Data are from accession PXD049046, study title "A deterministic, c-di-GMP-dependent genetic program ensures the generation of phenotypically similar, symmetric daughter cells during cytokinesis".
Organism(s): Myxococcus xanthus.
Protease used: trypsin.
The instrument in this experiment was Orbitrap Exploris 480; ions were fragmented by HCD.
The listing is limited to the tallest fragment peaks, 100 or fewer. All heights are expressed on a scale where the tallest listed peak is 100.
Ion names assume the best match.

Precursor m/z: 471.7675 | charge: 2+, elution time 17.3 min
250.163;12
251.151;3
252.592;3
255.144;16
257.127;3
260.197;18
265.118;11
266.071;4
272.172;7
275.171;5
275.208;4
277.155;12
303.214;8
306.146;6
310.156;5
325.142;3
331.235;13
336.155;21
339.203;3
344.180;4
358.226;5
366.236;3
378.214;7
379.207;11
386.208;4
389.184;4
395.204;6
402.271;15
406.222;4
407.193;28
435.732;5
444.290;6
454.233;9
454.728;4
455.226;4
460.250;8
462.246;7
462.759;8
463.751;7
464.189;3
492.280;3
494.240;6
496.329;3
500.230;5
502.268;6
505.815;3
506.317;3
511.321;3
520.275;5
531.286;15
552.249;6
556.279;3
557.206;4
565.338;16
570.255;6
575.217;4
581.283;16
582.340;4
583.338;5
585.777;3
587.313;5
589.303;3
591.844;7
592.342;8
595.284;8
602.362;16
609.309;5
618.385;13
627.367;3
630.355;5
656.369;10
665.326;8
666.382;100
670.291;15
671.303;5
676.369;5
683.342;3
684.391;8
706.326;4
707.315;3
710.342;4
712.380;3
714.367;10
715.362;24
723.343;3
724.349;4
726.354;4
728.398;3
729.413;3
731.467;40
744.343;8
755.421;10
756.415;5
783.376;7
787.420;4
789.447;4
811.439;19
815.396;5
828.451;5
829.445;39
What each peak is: [(260.197, "y2+ +IK"), (331.235, "y3+ +A"), (402.271, "y4+ +A"), (565.338, "y5+ +Y"), (666.382, "y6+ +T"), (829.445, "y7+ +Y"), (277.155, "b2+ +LY"), (683.342, "b6+"), (811.439, "y7-H2O+"), (406.222, "y7-H2O++"), (665.326, "b6-H2O+"), (462.759, "precursor-H2O++"), (306.146, "internal YAA"), (336.155, "internal TYA"), (407.193, "internal TYAA")]
What it could be:
  LYTYAAIK, 0.99
Mods: none
Monoisotopic mass: 941.5222 Da
Mass error: -1.9 ppm
Explained intensity: 36%
Bond coverage: 6 of 7
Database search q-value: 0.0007
Precursor neutral mass: 941.520 Da
Stretches of unproven order: I7-K8